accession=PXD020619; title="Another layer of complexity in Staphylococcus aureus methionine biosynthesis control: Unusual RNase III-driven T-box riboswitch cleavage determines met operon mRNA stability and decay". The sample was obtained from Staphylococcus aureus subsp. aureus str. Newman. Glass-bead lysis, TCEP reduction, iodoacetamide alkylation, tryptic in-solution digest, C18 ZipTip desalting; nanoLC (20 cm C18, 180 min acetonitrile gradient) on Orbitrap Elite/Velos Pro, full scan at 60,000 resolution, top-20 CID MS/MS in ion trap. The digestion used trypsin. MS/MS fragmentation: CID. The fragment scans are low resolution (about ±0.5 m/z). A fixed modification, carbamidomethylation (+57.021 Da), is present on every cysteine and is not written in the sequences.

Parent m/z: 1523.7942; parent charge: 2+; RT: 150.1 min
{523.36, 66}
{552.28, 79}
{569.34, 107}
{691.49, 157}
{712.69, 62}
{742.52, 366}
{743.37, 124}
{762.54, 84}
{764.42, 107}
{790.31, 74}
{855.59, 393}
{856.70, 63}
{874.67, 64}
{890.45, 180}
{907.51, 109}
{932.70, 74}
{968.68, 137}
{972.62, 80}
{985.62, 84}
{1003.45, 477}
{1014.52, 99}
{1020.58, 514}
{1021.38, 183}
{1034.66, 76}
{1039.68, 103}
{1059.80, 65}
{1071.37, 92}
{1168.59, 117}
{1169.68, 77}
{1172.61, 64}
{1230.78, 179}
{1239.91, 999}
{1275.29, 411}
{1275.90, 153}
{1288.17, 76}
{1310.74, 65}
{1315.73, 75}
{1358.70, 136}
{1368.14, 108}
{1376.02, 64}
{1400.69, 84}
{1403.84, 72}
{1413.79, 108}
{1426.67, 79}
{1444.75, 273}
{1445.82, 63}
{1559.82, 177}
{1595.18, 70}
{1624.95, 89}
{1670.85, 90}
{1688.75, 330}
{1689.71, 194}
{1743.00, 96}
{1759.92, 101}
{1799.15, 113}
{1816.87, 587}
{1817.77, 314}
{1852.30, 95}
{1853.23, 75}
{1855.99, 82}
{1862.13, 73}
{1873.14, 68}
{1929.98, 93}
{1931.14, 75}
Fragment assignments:
742.52,y6
855.59,y7
968.68,y8
1039.68,y9
1168.59,y10
1315.73,y11
1444.75,y12
1559.82,y13
1688.75,y14
1759.92,y15
1816.87,y16
1929.98,y17
1239.91,y22++
1275.29,y23++
1310.74,y24++
1368.14,y25++
569.34,b6
907.51,b9
1020.58,b10
1230.78,b12
1358.70,b14
1426.67,y12-H2O
1670.85,y14-H2O
552.28,b6-NH3
762.54,b8-NH3
890.45,b9-NH3
1003.45,b10-NH3
1862.13,b18-NH3
743.37,y6 iso1
856.70,y7 iso1
1169.68,y10 iso1
1445.82,y12 iso1
1689.71,y14 iso1
1817.77,y16 iso1
1931.14,y17 iso1
Peptide: LQANAAPIQLPIGAEDEFEAIIDLVEMK(+8)
Estimated probability: 0.99
PTMs: a heavy SILAC label on K28
Theoretical neutral mass: 3045.5824 Da
Mass error: -2.8 ppm
Explained intensity: 74%
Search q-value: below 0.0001
Neutral mass: 3045.574 Da